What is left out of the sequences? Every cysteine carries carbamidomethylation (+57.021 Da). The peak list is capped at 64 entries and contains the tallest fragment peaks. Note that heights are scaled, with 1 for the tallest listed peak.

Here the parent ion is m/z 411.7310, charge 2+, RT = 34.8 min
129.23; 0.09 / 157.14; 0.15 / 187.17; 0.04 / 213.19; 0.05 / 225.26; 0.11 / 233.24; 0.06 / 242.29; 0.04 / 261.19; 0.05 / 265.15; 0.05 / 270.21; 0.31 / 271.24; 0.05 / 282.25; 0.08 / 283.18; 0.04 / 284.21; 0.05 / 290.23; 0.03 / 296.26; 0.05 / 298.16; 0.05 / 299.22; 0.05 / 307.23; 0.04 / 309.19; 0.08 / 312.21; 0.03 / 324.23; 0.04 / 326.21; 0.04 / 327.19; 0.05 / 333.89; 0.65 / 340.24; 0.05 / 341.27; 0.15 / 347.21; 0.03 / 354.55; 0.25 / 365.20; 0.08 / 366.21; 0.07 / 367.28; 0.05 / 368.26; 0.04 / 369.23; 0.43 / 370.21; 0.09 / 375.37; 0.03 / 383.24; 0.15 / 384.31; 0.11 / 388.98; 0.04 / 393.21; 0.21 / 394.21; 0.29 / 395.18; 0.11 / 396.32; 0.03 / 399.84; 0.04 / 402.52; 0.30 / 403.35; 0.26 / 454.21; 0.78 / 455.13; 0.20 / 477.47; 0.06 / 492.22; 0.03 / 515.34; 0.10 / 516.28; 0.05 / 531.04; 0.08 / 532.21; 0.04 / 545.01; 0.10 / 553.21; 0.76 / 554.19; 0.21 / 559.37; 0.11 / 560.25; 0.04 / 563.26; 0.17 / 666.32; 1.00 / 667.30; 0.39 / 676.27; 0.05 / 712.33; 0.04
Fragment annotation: 307.23: y_2 +CK; 454.21: y_3 +F; 553.21: y_4 +V; 666.32: y_5 +L; 333.89: y_5++; 383.24: y_6++ +V; 157.14: b_2 +GV; 270.21: b_3 +L; 369.23: b_4 +V; 676.27: b_6 +FC; 341.27: a_4; 129.23: a_2 or y_1-H2O; 402.52: precursor-H2O++; 370.21: b_4 13C; 455.13: y_3 13C; 554.19: y_4 13C; 667.30: y_5 13C
Best match: GVLVFCK
Confidence in the match: 99%
Not ruled out: n/a
PTMs: only the fixed ones; Error: +0.6 ppm; Share of listed intensity explained: 62%; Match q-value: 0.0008; Protein match: Suppressor of forked domain-containing protein (CHLRE_16g670300v5, A0A2K3CUA0); Species: Chlamydomonas reinhardtii; Precursor neutral mass: 821.447 Da; Order not shown by the fragments: none

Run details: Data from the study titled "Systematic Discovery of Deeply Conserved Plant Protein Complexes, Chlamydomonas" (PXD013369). The sample under study is from Chlamydomonas reinhardtii. Conditions of this sample: run type: fraction series; material: whole cells; fraction: 50. The proteins underwent trypsin digestion. Precursors were fragmented using CID. The fragment scans are low resolution (about ±0.5 m/z).